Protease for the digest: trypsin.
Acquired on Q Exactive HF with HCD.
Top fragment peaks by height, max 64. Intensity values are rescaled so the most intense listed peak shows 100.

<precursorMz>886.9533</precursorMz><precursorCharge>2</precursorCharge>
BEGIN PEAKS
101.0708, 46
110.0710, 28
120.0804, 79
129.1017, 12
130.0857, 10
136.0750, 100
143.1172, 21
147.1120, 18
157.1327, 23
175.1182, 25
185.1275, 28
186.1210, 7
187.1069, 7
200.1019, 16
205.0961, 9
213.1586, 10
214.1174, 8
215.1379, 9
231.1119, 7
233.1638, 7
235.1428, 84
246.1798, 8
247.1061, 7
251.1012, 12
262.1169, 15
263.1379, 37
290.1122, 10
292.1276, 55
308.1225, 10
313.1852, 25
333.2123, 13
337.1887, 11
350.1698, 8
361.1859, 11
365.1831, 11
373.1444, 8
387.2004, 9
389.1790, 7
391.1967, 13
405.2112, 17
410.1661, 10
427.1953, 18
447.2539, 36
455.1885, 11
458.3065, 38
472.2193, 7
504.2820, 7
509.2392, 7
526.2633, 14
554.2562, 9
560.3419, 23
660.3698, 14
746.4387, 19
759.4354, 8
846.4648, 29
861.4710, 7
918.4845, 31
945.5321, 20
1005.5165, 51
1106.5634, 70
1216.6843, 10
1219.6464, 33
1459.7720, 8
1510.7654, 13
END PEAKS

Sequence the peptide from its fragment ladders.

The precursor is at m/z 886.9533, its charge is 2+, and its neutral mass is 1771.892 Da.

The y ladder begins at 19.018 (water plus a proton) and is read from the C-terminus:
y1 147.1120: +128.0942 = K
y2 246.1798: +99.0678 = V
y3 333.2123: +87.0325 = S
y4 447.2539: +114.0416 = N
y5 560.3419: +113.0880 = L/I
y? 746.4387: +186.0968 = a mass that would fit W, or S + V
y? 861.4710: +115.0323 = D
y? 918.4845: +57.0135 = G
y? 1005.5165: +87.0320 = S
y? 1106.5634: +101.0469 = T
y? 1219.6464: +113.0830 = L/I
y? 1510.7654: +291.1190 = a mass that would fit Q + Y
From the last y ion up to MH+: 262.13 = a mass that would fit V + Y

The b ladder begins at 1.007 (a proton) and is read from the N-terminus:
b2 263.1379: +262.1306 = a mass that would fit V + Y
b3 350.1698: +87.0319 = S
b5 554.2562: +204.0864 = a mass that would fit F + G

From these steps alone: <262.1306>S<204.0864>LTSGD<186.0968>LNSVK. Leu and Ile weigh the same, so both are written L.

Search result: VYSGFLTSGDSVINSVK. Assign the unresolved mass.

VY weighs 262.132, for the gap of 262.1306.
GF weighs 204.090, for the gap of 204.0864.
SV weighs 186.100, for the gap of 186.0968.
Peptide mass: 1771.899 Da (calculated).

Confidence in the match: confident
Labelled peaks: 120.08: Imm-F; 129.10: y1-H2O; 130.09: y1-NH3; 136.08: Imm-Y; 147.11: y1; 187.11: int SV; 205.10: int GF; 213.16: int VI; 215.14: int LT; 235.14: a2; 246.18: y2; 251.10: int YS; 263.14: b2; 290.11: int YSG-H2O; 292.13: int SGF; 308.12: int YSG; 333.21: y3; 350.17: b3; 389.18: b4-H2O; 405.21: int SGFL; 447.25: y4; 455.19: int YSGF; 526.26: a5; 554.26: b5; 560.34: y5; 746.44: y7; 861.47: y8; 918.48: y9; 1005.52: y10; 1106.56: y11; 1219.65: y12; 1510.77: y15
Further peaks fit a co-eluting peptide: IAQFNVVSEAHNEGTIVSVSDGIIR (3+, m/z 885.79): 175.12: y1; 185.13: b2; 313.19: b3; 458.31: y4; 759.44: y7; 846.46: y8; 945.53: y9; 1216.68: y12; 1459.77: y14